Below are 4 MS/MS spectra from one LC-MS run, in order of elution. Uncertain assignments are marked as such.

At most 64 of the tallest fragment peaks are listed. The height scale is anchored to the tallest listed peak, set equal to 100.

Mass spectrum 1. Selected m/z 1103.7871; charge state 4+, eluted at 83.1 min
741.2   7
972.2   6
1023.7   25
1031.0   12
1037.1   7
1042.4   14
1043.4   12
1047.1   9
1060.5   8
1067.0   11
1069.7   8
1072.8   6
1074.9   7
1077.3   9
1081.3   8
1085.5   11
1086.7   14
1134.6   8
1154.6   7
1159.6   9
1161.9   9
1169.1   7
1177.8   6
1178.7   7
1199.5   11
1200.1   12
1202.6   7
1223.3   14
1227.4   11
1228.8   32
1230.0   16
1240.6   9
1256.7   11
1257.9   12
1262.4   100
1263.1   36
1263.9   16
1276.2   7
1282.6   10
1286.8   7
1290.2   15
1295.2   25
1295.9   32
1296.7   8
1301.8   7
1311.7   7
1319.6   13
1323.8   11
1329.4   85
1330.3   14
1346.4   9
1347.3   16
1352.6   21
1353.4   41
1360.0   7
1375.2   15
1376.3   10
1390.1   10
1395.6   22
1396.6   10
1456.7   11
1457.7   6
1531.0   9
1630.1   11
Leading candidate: LNQATVTSNRPGLFYGQC[Carbamidomethyl]SEIC[Carbamidomethyl]GSNHSFMPIVLEM[Oxidation]VPLK with an M+1 precursor
ID confidence: 0.50
Not ruled out: LN[Deamidated]QATVTSNRPGLFYGQC[Carbamidomethyl]SEIC[Carbamidomethyl]GSNHSFMPIVLEM[Oxidation]VPLK (0.10); LNQATVTSN[Deamidated]RPGLFYGQC[Carbamidomethyl]SEIC[Carbamidomethyl]GSNHSFMPIVLEM[Oxidation]VPLK (0.10); LNQ[Deamidated]ATVTSNRPGLFYGQC[Carbamidomethyl]SEIC[Carbamidomethyl]GSNHSFMPIVLEM[Oxidation]VPLK (0.05)
Fragment assignments under the best match:
| m/z | ion |
|---|---|
| 1077.3 | y28^3+ |
| 1154.6 | y10 |
| 1169.1 | b21^2+ |
| 1202.6 | y21^2+ |
| 1227.4 | b33^3+ |
| 1228.8 | y32^3+ |
| 1262.4 | y33^3+ |
| 1282.6 | y22^2+ |
| 1329.4 | y35^3+ |
| 1375.2 | y24^2+ |
| 1395.6 | y37^3+ |
| 1456.7 | y25^2+ |

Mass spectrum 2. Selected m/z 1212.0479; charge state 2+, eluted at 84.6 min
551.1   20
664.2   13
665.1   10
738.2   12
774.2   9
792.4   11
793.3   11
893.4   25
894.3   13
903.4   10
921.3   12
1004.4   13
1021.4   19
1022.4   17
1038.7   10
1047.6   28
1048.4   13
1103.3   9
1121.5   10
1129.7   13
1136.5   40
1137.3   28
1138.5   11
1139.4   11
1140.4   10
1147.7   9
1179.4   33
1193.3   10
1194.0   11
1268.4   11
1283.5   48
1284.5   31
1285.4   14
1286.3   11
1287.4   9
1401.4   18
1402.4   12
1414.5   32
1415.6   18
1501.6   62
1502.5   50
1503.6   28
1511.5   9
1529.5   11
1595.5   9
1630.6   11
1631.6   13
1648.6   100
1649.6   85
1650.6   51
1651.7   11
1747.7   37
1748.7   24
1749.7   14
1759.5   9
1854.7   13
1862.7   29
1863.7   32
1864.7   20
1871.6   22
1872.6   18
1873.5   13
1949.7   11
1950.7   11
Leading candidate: AGAEGSSN[Deamidated]VFSMFDQTQIQEFK with an M+1 precursor
ID confidence: 0.90
Not ruled out: -
Fragment assignments:
| m/z | ion |
|---|---|
| 551.1 | y4 |
| 664.2 | y5 |
| 774.2 | b9 |
| 792.4 | y6 |
| 893.4 | y7 |
| 894.3 | y7 iso1 |
| 903.4 | b10-H2O |
| 921.3 | b10 |
| 1004.4 | y8-NH3 |
| 1021.4 | y8 |
| 1047.6 | y18^2+ |
| 1136.5 | y9 |
| 1137.3 | y9 iso1 |
| 1147.7 | y20^2+ |
| 1268.4 | b13-H2O |
| 1283.5 | y10 |
| 1284.5 | y10 iso1 |
| 1401.4 | b14 |
| 1402.4 | b14 iso1 |
| 1414.5 | y11 |
| 1415.6 | y11 iso1 |
| 1501.6 | y12 |
| 1502.5 | y12 iso1 |
| 1511.5 | b15-H2O |
| 1529.5 | b15 |
| 1630.6 | b16 |
| 1631.6 | y13-NH3 |
| 1648.6 | y13 |
| 1649.6 | y13 iso1 |
| 1747.7 | y14 |
| 1748.7 | y14 iso1 |
| 1854.7 | b18-NH3 |
| 1862.7 | y15 |
| 1863.7 | y15 iso1 |
| 1871.6 | b18 |
| 1872.6 | b18 iso1 |
| 1949.7 | y16 |
| 1950.7 | y16 iso1 |

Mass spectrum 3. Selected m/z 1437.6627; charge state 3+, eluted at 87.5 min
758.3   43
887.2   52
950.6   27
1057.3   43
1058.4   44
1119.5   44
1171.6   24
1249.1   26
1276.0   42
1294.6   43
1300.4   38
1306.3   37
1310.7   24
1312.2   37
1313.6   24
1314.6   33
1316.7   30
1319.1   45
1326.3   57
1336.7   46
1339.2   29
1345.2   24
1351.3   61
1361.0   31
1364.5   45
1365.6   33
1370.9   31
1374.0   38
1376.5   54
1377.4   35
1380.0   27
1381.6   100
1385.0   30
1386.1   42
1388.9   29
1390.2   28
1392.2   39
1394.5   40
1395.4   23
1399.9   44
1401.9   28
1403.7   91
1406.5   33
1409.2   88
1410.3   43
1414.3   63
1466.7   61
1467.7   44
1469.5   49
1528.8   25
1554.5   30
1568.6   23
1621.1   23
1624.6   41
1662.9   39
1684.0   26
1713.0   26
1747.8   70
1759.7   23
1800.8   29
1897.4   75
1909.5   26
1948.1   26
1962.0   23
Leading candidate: EMQENDASM[Oxidation]QN[Deamidated]VVFDYLHATAFQGTPLAQAVEGPSENVR
ID confidence: 0.20
Not ruled out: EMQEN[Deamidated]DASM[Oxidation]QNVVFDYLHATAFQGTPLAQAVEGPSENVR (0.15); EMQENDASM[Oxidation]QNVVFDYLHATAFQGTPLAQ[Deamidated]AVEGPSENVR (0.15); EMQENDASM[Oxidation]Q[Deamidated]NVVFDYLHATAFQGTPLAQAVEGPSENVR (0.10)
The site of the modification is ambiguous.
Fragment assignments under the best match:
| m/z | ion |
|---|---|
| 758.3 | y7 |
| 887.2 | y8 |
| 950.6 | y18^2+ |
| 1057.3 | y10 |
| 1388.9 | y38-H2O^3+ or y38-NH3^3+ |
| 1394.5 | b12 or y38^3+ |
| 1466.7 | y14 |
| 1467.7 | y14 iso1 |
| 1554.5 | b28-H2O^2+ |
| 1621.1 | y30-H2O^2+ |
| 1624.6 | y16 |
| 1713.0 | b31^2+ |
| 1747.8 | y32^2+ |
| 1897.4 | y35^2+ |
| 1962.0 | y36^2+ |

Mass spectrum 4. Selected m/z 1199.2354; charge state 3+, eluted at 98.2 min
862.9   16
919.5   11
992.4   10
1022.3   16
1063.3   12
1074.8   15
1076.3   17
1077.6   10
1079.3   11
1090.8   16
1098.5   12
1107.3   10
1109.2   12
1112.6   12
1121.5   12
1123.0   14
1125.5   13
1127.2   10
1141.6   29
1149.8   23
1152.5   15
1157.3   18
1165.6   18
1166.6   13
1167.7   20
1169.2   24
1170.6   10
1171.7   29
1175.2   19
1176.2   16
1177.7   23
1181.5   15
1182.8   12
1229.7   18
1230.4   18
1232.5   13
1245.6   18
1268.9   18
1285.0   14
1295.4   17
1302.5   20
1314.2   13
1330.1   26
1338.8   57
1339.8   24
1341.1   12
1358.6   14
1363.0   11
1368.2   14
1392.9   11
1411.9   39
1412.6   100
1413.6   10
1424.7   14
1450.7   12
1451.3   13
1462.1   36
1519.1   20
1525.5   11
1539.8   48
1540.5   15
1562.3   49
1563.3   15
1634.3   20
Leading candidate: AGAEGSSNVFSMFDQTQ[Deamidated]IQEFKEAFTVIDQNR
ID confidence: 0.50
Not ruled out: AGAEGSSNVFSMFDQ[Deamidated]TQIQEFKEAFTVIDQNR (0.35)
The site of the modification is ambiguous.
Fragment assignments under the best match:
| m/z | ion |
|---|---|
| 992.4 | y8 |
| 1098.5 | y18^2+ |
| 1121.5 | b12-NH3 |
| 1229.7 | y20^2+ |
| 1295.4 | y21^2+ |
| 1338.8 | y22^2+ |
| 1412.6 | y23^2+ |
| 1462.1 | y24^2+ |
| 1562.3 | y26^2+ |
| 1634.3 | y28^2+ |

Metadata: For digestion, trypsin was used. How were the ions fragmented? By CID. Expect fragment mass errors of up to 0.5 m/z.